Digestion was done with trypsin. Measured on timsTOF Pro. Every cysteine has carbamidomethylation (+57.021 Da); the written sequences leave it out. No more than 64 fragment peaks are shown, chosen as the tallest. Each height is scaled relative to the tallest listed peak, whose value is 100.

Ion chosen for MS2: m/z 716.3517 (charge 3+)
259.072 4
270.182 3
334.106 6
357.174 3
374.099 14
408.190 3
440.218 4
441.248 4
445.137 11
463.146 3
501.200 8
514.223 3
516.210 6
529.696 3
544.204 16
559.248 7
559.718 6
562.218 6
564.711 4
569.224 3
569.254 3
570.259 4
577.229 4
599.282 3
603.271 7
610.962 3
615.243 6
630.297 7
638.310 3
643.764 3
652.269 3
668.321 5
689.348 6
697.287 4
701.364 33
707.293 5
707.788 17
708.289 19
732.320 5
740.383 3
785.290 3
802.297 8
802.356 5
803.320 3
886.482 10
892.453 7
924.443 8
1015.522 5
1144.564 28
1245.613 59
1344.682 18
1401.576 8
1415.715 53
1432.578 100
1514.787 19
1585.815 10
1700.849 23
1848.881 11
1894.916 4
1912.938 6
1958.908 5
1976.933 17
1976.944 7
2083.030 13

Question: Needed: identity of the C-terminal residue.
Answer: Lysine (K)

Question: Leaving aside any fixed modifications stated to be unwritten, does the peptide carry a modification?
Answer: Yes: oxidation on M4.

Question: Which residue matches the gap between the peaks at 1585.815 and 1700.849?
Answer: Gap: 115.034 | Match: aspartate (D) | Residue mass: 115.027

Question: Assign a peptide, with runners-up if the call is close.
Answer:
#1 GLEM[Oxidation]DAVAVTEEGKPYFFK, confident

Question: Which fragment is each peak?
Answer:
y3	441.248
y5	701.364
y7	886.482
y8	1015.522
y9	1144.564
y10	1245.613
y11	1344.682
y12	1415.715
y13	1514.787
y14	1585.815
y15	1700.849
y16++	924.443
y17	1976.933
b5	562.218
b7	732.320
y16-CH4SO++	892.453
y17-CH4SO	1912.938
y17-H2O	1958.908
b5-H2O	544.204
b6-CH4SO	569.254
b6-H2O	615.243
b7-CH4SO	668.321
internal VAV	270.182
internal M[Oxidation]DA	334.106
internal DAVA	357.174
internal PYF	408.190
internal EM[Oxidation]DA	463.146